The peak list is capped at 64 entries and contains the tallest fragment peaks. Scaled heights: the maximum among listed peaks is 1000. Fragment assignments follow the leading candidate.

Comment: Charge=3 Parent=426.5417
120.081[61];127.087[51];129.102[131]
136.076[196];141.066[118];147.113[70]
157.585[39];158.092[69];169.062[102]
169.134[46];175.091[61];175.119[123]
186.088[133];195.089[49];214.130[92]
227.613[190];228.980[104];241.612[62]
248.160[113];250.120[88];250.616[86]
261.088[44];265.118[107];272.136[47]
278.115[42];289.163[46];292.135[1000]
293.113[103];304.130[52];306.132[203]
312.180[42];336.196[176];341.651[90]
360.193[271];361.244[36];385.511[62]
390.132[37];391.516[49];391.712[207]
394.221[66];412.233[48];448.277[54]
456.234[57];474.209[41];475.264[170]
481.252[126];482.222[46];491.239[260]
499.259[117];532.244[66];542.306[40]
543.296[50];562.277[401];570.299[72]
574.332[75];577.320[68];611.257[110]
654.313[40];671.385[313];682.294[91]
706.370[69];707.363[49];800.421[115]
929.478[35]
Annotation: {"147.113": "y1 +K", "475.264": "y4 +DGR", "574.332": "y5 +V", "671.385": "y6 +P", "336.196": "y6^2+", "800.421": "y7 +E", "929.478": "y8 +E", "186.088": "b2 +AN", "129.102": "y1-18", "391.712": "y7-18^2+", "456.234": "y8-18^2+", "169.062": "b2-17", "158.092": "a2", "136.076": "immonium Y"}
Leading candidate: ANYEEPVDGRK
Probability: 99%
Mods: none
Error: -1.2 ppm
Share of listed intensity explained: 26%
Cleavages seen: 7 of 10
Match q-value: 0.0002
Measured neutral mass: 1276.603 Da
Residues whose order the peaks leave open: A1-N2, D8-R10

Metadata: Recorded for this sample: organism: Metallosphaera javensis; material: whole cells; treatment: none (host monoculture). Proteolysis was carried out with trypsin. Acquisition details: instrument Orbitrap Exploris 480, fragmentation HCD.